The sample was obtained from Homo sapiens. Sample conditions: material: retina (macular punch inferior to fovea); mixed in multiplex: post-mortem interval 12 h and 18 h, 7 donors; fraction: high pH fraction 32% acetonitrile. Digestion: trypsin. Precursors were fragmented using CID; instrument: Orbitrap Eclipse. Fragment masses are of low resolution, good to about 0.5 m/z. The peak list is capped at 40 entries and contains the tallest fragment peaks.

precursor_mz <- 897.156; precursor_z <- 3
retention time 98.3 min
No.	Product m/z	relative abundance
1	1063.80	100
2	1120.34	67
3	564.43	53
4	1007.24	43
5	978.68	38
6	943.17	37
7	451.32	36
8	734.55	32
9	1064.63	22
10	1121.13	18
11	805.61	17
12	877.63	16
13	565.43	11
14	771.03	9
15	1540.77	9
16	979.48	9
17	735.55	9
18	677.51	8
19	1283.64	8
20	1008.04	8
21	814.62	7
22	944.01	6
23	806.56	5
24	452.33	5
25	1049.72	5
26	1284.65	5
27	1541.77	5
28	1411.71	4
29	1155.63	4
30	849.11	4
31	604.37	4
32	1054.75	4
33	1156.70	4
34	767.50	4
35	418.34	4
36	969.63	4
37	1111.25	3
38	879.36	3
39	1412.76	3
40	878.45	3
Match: [TMTpro]-LWYC[Carbamidomethyl]DLQQESSGIAGILK[TMTpro]
Est. probability: 99%
Modified residues: a TMTpro tag on the N-terminus, carbamidomethylation on C4 and a TMTpro tag on K18
Protein match: Prolyl endopeptidase (PREP, P48147)
Location: 261-278
Interpreted peaks: 418.34 = b1, 451.32 = y1, 452.33 = y1 13C, 564.43 = y2, 565.43 = y2 13C, 604.37 = b2, 677.51 = y3, 734.55 = y4, 735.55 = y4 13C, 767.50 = b3, 771.03 = b9^2+, 805.61 = y5, 806.56 = y5 13C, 814.62 = b10^2+, 849.11 = b11-H2O^2+, 877.63 = b12-H2O^2+, 943.17 = b13^2+, 969.63 = b14-H2O^2+, 978.68 = b14^2+, 1007.24 = b15^2+, 1054.75 = b16-H2O^2+, 1063.80 = b16^2+, 1111.25 = b17-H2O^2+, 1120.34 = b17^2+, 1155.63 = b6, 1156.70 = b6 13C, 1283.64 = b7, 1284.65 = b7 13C, 1411.71 = b8, 1412.76 = b8 13C, 1540.77 = b9, 1541.77 = b9 13C